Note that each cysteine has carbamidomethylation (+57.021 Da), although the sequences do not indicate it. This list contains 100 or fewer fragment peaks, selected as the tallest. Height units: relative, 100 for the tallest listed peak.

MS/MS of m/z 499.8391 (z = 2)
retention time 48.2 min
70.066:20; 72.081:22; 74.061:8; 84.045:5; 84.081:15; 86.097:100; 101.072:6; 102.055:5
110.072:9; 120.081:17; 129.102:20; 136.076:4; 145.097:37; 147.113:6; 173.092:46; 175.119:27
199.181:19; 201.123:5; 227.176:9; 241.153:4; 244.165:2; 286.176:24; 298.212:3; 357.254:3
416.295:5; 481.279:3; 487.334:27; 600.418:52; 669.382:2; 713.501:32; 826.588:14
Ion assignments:
175.12  y1+ +R
416.30  y3+ +IK
487.33  y4+ +A
600.42  y5+ +I
713.50  y6+ +I
357.25  y6++
826.59  y7+ +L
173.09  b2+ +TA
286.18  b3+ +L
74.06  a1+
145.10  a2+
199.18  internal LI-CO
227.18  internal LI
298.21  internal ALI
84.08  Imm-K-NH3
86.10  Imm-L/I
Leading candidate: TALIIAIKR - near certain, 99%
Modified residues: none; Theoretical neutral mass: 997.6648 Da; Precursor mass error: -1.2 ppm; Backbone bonds with an ion: 6 of 8; Order taken from the database: T1-A2, I7-K8

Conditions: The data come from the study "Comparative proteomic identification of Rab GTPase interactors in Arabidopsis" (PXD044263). The biological source of the sample is Arabidopsis thaliana. Experimental condition: strain: Col-0; material: roots; treatment: naphthyl acetic acid; dose: 5 µM; time: 3 days after treatment (17 days growth); medium: 0.3x Murashige and Skoog, 1% sucrose, liquid; extract: anti-GFP co-immunoprecipitation of crosslinked microsomes. The peptides come from proteins digested with trypsin. Acquired on Q Exactive.